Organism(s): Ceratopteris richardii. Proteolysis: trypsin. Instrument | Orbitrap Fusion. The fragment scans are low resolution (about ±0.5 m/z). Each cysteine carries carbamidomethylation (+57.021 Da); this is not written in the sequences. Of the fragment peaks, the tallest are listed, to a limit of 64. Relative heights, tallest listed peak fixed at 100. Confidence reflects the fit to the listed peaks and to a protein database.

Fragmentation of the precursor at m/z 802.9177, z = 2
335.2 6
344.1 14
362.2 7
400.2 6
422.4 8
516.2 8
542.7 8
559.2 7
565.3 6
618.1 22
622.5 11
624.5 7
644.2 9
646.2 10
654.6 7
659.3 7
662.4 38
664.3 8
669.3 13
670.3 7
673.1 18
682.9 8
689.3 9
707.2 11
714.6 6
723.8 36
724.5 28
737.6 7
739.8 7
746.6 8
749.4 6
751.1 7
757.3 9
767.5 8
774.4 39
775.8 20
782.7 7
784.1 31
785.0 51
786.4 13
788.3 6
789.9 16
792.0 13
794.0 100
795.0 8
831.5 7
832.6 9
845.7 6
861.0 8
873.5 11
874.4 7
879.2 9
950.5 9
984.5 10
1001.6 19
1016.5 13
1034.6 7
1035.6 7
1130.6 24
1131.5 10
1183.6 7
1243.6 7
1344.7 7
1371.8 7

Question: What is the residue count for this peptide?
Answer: The peptide has 14 residues.

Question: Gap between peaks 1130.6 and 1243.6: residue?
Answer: For a gap of 113.0, the match is leucine or isoleucine (L/I), with residue mass 113.1.

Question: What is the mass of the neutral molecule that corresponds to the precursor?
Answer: 1603.821 Da, calculated as (m/z − 1.00728) × 2.

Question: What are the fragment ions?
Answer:
335.2 y3
344.1 b3-H2O
362.2 b3
422.4 y4
559.2 y5
622.5 y11(2+)
669.3 y6-H2O
673.1 y12(2+)
714.6 b6-H2O
746.6 y13(2+)
757.3 y7-NH3
774.4 y7
794.0 precursor-H2O(2+)
831.5 b7
873.5 y8
874.4 y8 13C
984.5 y9-NH3
1001.6 y9
1130.6 y10
1131.5 y10 13C
1183.6 b10
1243.6 y11
1344.7 y12
1371.8 b12

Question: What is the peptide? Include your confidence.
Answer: IFTLEQVSQHSTSK (confidence 0.99)

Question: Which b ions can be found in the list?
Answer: b3, b7, b10 and b12.

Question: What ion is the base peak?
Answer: The signal at m/z 794.0 corresponds to precursor-H2O(2+), namely the whole peptide after loss of water.

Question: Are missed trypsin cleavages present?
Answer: No site was missed.